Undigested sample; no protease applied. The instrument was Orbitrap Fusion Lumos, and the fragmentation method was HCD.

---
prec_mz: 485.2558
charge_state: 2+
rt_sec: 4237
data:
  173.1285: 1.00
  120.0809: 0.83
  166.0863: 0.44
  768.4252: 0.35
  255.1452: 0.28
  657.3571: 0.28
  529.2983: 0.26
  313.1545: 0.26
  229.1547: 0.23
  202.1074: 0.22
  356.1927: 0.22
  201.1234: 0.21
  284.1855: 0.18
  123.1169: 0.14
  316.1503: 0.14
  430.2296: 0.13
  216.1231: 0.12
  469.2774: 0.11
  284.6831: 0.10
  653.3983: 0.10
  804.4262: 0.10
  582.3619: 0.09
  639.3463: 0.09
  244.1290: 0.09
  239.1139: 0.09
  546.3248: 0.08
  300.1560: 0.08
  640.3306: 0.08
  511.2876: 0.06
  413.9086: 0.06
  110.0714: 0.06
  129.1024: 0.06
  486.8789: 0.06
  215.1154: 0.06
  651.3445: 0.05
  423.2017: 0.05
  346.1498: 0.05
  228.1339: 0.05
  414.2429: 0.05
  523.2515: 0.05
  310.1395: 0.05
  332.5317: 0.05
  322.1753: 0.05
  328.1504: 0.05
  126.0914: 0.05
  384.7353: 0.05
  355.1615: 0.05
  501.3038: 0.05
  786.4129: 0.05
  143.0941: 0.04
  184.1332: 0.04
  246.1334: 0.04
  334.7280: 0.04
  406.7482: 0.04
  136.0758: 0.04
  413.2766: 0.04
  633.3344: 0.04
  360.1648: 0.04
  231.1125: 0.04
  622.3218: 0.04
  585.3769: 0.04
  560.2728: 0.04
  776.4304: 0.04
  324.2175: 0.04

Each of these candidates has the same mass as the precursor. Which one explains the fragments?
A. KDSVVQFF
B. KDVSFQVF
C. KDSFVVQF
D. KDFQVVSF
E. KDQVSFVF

A; KDSVVQFF.

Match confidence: 0.99
Annotated peaks: immonium F 120.0809; y1 166.0863; b2 244.1290; y2 313.1545; y3-H2O 423.2017; b4 430.2296; a5 501.3038; b5-H2O 511.2876; y4-NH3 523.2515; b5 529.2983; y5-NH3 622.3218; y5 639.3463; b6-NH3 640.3306; b6 657.3571; a7 776.4304; b7-H2O 786.4129; b7 804.4262